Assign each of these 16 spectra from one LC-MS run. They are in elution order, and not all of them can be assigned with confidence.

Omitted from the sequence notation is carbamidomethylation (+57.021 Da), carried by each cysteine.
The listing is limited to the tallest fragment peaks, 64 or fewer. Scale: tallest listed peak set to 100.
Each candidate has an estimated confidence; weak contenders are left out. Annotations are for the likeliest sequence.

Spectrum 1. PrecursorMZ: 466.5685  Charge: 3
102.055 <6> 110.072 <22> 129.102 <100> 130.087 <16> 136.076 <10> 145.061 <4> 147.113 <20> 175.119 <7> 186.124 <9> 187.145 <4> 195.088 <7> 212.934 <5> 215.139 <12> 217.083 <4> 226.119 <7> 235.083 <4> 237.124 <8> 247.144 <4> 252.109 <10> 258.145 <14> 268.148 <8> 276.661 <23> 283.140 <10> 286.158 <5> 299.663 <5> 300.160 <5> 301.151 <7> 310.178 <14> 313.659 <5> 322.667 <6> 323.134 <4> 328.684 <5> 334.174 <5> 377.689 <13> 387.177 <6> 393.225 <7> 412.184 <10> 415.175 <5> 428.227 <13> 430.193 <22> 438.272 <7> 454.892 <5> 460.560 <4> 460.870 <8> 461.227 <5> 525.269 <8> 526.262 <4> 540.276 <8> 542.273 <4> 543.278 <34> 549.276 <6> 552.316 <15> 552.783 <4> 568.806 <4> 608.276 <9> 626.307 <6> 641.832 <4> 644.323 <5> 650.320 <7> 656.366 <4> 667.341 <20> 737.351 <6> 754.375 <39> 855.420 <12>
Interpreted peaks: y1-H2O at 129.102, y6 at 754.375, b5 at 543.278, y4^2 at 276.661, b4 at 430.193, y1 at 147.113, y5 at 667.341, y1-NH3 at 130.087, y4 at 552.316, int KE at 258.145, y2 at 310.178, y6^2 at 377.689, y11^3 at 428.227, y7 at 855.420, int LT at 215.139, immonium Y at 136.076, b3-H2O at 283.140, b4-H2O at 412.184, int GK at 186.124, b5-H2O at 525.269, y9-H2O^2 at 540.276, y4-NH3^2 at 268.148, b3 at 301.151, y3 at 438.272, y5-NH3 at 650.320, immonium E at 102.055, b6^2 at 322.667, y6-NH3 at 737.351, y9^2 at 549.276, b6 at 644.323, y5^2 at 334.174, b6-H2O^2 at 313.659, parent-H2O^3 at 460.560, a2 at 145.061, y11^2 at 641.832, int LT-CO at 187.145
Candidate: DGKELTSDNKYK (99%)
Molecular formula: C59H96N16O23 | Precursor error: +0.2 ppm | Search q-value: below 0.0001 | Protein: Titin (Ttn, A2ASS6) | Protein's organism: Mus musculus

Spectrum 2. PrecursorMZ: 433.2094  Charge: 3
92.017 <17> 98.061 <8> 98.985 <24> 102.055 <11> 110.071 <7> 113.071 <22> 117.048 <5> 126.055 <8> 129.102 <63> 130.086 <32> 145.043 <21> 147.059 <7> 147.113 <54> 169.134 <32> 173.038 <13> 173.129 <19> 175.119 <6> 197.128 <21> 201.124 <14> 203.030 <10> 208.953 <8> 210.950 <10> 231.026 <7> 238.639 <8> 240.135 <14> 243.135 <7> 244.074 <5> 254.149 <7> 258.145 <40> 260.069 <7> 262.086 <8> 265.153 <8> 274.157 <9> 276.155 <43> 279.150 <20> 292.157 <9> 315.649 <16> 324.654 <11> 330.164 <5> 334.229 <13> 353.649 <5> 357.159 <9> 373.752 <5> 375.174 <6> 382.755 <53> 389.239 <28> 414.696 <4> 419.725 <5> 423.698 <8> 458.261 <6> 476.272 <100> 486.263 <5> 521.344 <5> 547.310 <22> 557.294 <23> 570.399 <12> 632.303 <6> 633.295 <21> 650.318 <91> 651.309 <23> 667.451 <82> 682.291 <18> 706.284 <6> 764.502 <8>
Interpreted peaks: -
Candidate: unassigned

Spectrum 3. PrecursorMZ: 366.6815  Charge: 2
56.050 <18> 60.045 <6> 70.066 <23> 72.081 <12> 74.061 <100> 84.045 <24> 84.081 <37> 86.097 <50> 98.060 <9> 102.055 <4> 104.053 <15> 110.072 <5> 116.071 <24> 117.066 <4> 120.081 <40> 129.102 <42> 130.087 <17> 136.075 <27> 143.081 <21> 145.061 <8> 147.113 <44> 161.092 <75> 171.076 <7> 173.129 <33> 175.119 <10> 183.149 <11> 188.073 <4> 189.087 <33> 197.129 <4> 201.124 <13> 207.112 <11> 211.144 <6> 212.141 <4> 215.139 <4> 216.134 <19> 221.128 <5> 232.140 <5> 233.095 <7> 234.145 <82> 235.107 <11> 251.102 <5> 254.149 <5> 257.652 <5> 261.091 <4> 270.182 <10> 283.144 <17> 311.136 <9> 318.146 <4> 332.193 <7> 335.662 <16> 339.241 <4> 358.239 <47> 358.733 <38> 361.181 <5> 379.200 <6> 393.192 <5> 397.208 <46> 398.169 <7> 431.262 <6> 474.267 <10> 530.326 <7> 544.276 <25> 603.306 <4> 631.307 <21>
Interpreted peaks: a1 at 74.061, a2 at 161.092, y1 at 147.113, y1-H2O at 129.102, immonium K-NH3 at 84.081, b2 at 189.087, y5 at 544.276, immonium E-H2O at 84.045, immonium P at 70.066, y6 at 631.307, y1-NH3 at 130.087, int ENPG at 398.169, b2-H2O at 171.076, immonium S at 60.045, immonium E at 102.055
Candidate: TSENPGK (40%)

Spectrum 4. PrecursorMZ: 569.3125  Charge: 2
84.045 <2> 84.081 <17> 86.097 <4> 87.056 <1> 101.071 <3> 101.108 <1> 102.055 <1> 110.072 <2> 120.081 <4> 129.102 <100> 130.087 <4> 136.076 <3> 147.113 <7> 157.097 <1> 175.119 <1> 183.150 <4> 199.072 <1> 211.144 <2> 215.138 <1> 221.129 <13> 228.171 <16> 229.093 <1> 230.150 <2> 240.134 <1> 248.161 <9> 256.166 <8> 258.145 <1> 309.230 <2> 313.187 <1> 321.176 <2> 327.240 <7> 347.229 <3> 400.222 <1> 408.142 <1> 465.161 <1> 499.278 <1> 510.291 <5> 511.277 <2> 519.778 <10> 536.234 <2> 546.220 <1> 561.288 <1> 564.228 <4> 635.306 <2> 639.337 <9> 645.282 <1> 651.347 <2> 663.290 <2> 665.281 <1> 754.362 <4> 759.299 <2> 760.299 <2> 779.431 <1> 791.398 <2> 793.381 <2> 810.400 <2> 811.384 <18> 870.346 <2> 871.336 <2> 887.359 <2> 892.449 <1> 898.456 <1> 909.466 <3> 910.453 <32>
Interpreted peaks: y1-H2O at 129.102, immonium K-NH3 at 84.081, y5 at 639.337, y2 at 248.161, y1 at 147.113, immonium L/I at 86.097, y1-NH3 at 130.087, immonium Q at 101.071, immonium Y at 136.076, y2-H2O at 230.150, immonium E-H2O at 84.045, b4 at 499.278, immonium E at 102.055, b2-NH3 at 240.134, a1 at 101.108
Candidate: KQLEDYLTK (50%)

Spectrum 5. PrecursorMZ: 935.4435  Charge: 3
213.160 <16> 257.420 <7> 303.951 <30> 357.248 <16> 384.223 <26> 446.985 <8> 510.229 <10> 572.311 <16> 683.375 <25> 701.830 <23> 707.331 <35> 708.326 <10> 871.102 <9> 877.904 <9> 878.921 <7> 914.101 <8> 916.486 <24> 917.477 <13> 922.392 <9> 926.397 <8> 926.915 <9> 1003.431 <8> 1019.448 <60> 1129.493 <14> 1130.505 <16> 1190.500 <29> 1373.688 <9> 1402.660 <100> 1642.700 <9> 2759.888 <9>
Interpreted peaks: -
Candidate: not identified

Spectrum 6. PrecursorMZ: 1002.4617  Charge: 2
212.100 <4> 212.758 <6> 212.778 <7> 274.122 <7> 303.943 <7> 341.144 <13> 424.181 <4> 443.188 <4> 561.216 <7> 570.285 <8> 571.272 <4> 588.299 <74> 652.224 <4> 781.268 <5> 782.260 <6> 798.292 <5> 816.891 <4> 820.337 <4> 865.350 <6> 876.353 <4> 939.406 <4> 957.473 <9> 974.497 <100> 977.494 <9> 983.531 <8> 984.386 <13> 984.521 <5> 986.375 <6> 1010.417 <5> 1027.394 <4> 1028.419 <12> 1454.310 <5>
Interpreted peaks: -
Candidate: no peptide assigned

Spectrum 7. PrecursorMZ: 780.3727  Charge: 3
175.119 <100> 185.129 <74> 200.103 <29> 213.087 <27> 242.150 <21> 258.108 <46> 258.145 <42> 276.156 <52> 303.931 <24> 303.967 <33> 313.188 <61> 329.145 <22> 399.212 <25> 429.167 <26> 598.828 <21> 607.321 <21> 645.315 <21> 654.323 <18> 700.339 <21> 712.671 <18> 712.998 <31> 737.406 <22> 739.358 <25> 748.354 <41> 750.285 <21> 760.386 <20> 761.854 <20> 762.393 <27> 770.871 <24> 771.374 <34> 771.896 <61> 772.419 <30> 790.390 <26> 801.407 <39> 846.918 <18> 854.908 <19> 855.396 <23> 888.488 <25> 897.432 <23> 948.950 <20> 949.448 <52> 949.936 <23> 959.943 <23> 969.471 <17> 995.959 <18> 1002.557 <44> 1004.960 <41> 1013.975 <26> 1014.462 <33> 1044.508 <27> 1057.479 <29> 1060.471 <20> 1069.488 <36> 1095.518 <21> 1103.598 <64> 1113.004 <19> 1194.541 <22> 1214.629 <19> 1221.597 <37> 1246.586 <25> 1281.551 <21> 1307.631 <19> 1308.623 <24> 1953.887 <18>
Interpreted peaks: -
Candidate: no confident match
Seems to contain ions of: LAQSNGWGVM(+15.99)VSHR, 2+, precursor 779.38. Ions: y1 at 175.119, b2 at 185.129, b3 at 313.188, y3 at 399.212, y5 at 645.315, y7 at 801.407, y9 at 1044.508, b12 at 1246.586

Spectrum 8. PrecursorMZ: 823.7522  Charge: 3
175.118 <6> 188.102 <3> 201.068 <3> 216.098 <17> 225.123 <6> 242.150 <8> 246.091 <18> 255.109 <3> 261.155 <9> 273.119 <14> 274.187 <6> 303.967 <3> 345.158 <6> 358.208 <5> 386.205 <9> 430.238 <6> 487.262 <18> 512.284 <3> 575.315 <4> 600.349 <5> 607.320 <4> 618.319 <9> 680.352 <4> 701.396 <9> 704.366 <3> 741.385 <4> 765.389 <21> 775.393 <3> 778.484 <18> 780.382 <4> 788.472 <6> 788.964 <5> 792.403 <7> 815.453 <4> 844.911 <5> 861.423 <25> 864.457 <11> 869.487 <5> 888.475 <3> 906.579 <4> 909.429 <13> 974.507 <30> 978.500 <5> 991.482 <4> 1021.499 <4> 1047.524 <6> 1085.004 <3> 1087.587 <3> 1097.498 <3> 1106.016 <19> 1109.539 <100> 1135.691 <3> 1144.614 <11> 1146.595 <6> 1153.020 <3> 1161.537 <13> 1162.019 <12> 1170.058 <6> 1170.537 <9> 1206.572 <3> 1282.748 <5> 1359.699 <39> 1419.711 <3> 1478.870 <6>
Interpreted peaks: -
Candidate: unassigned

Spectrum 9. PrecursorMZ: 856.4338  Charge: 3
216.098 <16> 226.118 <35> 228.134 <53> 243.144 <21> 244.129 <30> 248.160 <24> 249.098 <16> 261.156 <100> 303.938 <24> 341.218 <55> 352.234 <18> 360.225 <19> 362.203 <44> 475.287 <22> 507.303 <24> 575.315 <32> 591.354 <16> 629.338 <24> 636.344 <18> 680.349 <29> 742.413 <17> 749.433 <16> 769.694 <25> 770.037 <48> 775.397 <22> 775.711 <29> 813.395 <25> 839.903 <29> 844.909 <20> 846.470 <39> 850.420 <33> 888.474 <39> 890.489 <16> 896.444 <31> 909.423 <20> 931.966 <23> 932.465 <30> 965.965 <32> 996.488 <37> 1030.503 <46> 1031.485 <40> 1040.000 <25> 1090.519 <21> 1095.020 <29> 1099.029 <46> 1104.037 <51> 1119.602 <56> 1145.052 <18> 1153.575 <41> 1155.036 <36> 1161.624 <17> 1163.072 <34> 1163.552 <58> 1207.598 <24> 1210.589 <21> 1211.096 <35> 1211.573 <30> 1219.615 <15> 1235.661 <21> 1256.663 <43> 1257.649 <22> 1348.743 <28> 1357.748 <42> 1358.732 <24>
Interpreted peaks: -
Candidate: no peptide assigned

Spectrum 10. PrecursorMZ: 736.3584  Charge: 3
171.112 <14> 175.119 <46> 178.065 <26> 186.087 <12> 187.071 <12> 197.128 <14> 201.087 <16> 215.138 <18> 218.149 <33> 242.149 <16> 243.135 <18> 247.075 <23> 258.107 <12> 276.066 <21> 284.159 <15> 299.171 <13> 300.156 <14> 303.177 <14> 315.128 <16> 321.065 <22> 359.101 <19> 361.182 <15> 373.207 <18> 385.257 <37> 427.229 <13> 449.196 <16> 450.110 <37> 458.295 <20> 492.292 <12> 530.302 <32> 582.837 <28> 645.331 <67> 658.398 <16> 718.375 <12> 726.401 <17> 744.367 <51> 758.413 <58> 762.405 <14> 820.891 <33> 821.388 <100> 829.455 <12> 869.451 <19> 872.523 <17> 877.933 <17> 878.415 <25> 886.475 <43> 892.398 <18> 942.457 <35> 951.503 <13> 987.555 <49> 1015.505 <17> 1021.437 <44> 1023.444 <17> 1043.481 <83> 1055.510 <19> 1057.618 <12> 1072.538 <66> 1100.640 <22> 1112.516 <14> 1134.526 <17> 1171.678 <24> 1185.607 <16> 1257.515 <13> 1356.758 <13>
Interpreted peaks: -
Candidate: not identified
Seems to contain ions of: TSIAIDTIINQKR, 2+, precursor 736.92. Ions: y1 at 175.119, b4 at 373.207, y5 at 658.398, y8 at 987.555, y9 at 1100.640, y10 at 1171.678

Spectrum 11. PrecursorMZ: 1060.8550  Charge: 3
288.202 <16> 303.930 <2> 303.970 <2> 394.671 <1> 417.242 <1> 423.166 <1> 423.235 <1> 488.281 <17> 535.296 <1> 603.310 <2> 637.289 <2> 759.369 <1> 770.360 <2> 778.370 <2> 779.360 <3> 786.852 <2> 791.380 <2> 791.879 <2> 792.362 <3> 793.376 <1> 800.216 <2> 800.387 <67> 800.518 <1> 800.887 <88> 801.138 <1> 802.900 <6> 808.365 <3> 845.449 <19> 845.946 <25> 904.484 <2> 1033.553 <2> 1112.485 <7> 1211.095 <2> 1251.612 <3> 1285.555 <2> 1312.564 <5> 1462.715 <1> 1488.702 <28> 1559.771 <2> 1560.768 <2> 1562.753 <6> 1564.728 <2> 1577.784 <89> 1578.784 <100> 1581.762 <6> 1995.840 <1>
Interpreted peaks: -
Candidate: unassigned

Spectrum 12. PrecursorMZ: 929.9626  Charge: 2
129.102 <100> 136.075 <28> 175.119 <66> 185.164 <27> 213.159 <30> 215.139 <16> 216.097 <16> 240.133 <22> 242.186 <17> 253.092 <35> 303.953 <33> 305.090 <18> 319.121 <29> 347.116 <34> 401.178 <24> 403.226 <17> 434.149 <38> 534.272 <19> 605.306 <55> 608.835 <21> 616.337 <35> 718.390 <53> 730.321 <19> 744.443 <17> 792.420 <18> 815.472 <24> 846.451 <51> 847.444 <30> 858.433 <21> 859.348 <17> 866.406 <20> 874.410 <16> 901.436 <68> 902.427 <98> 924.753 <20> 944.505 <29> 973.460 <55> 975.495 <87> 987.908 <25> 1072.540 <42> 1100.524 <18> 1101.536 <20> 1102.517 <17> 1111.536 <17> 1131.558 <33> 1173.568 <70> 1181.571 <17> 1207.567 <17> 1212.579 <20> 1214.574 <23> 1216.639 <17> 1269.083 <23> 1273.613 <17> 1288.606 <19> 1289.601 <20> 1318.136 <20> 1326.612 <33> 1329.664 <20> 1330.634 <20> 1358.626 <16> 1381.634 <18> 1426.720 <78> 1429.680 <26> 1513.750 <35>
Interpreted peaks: -
Candidate: unidentified

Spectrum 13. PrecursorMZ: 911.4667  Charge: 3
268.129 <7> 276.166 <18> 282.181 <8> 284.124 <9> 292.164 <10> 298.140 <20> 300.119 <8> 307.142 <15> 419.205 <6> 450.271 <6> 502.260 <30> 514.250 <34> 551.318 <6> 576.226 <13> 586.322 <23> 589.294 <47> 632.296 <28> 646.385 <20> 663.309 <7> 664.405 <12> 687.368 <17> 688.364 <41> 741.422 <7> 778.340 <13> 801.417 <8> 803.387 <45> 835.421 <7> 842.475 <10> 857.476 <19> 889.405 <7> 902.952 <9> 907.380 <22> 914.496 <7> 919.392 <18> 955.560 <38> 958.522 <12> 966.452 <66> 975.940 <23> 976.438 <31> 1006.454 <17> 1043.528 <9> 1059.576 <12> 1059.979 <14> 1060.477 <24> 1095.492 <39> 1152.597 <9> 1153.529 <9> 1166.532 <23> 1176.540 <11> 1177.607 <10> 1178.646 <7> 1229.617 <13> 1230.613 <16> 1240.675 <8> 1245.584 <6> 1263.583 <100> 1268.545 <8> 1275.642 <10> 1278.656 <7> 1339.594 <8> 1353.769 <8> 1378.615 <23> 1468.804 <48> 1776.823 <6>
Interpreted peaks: -
Candidate: no reliable match

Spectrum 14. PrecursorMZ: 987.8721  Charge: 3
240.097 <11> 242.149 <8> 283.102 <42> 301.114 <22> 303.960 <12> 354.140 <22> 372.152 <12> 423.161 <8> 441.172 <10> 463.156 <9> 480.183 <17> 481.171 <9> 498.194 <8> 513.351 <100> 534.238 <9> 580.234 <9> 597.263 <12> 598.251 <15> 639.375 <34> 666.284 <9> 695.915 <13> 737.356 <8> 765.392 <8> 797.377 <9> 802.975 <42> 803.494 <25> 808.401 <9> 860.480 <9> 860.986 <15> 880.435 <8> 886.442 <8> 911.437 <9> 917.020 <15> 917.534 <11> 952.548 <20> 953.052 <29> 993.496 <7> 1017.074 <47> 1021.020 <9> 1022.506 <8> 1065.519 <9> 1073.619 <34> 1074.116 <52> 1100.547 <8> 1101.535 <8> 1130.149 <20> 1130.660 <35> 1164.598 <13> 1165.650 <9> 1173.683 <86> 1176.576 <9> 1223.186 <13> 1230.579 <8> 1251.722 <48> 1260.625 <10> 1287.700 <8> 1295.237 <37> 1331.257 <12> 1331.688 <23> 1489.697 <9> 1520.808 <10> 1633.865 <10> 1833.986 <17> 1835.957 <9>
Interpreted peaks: -
Candidate: no reliable match

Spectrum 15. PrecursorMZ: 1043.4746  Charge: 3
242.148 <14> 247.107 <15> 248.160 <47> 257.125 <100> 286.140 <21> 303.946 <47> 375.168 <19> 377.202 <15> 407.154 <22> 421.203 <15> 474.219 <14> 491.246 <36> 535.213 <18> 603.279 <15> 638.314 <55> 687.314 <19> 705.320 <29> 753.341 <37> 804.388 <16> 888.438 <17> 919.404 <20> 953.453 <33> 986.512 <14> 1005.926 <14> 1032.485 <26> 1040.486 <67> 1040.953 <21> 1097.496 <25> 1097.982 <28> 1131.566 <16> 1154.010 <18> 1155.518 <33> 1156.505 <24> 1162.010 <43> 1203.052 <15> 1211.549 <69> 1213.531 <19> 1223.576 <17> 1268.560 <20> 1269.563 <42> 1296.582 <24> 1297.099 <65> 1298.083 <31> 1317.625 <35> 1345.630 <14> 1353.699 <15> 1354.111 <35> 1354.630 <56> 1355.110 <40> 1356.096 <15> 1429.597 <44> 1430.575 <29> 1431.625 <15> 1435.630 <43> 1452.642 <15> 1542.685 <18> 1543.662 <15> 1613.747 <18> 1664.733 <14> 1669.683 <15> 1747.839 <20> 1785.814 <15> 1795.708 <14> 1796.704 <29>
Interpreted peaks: -
Candidate: no confident match

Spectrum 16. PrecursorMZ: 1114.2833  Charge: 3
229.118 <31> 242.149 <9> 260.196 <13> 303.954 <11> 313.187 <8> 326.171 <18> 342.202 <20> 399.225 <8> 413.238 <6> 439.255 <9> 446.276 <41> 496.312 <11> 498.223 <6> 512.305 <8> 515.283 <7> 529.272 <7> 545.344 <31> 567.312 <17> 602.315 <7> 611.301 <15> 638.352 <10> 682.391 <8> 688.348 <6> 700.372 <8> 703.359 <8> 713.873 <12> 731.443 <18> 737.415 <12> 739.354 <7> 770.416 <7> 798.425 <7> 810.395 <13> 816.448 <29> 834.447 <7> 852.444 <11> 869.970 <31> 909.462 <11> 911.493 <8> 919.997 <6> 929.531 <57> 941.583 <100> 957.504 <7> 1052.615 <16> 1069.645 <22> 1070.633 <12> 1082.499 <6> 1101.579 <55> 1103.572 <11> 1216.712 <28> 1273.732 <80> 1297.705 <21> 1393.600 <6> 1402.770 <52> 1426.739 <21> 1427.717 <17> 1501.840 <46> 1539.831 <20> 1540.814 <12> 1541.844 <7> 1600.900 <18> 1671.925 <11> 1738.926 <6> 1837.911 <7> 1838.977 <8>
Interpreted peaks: -
Candidate: none found
Seems to contain ions of: KLSDASTLIGDPVELQAVVEGFQPISVVWLK, 3+, precursor 1113.61. Ions: y2 at 260.196, y3 at 446.276, b5 at 515.283, y4 at 545.344, b6 at 602.315, b7 at 703.359, y6 at 731.443, b8 at 816.448, b9 at 929.531, y8 at 941.583, y9 at 1069.645, b11 at 1101.579, y10 at 1216.712, y11 at 1273.732, b13 at 1297.705, y12 at 1402.770, b14 at 1426.739, y13 at 1501.840, b15 at 1539.831, y14 at 1600.900, b17 at 1738.926

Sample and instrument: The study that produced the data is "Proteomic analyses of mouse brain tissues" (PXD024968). The sample was sourced from Mus musculus. Protease: trypsin. These are HCD spectra acquired on Q Exactive HF.